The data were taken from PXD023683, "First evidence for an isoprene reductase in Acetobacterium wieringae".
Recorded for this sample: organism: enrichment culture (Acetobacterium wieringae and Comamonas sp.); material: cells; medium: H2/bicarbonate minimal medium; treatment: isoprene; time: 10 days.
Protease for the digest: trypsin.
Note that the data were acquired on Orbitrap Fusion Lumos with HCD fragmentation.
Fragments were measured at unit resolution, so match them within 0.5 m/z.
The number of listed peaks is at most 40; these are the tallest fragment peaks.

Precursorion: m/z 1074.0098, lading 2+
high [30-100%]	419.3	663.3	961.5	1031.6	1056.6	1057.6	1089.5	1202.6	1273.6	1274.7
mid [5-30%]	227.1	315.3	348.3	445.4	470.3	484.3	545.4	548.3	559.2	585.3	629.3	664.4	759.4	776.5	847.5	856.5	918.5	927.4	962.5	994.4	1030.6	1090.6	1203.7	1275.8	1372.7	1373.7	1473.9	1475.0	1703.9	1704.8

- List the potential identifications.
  {"GDGLTDDTVALQNAIDEASNK": "99%"}

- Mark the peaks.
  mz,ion
315.3,a4
348.3,y3
419.3,y4
545.4,y10(2+)
548.3,y5
559.2,b6
663.3,y6
759.4,y7-17
776.5,y7
847.5,y8
856.5,b9-18
927.4,b10-18
961.5,y9
962.5,y9 isotope
1030.6,a11
1089.5,y10
1090.6,y10 isotope
1202.6,y11
1203.7,y11 isotope
1273.6,y12
1372.7,y13
1373.7,y13 isotope
1473.9,y14
1475.0,y14 isotope
1703.9,y16
1704.8,y16 isotope

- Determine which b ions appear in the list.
  b6.

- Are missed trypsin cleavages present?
  It has none.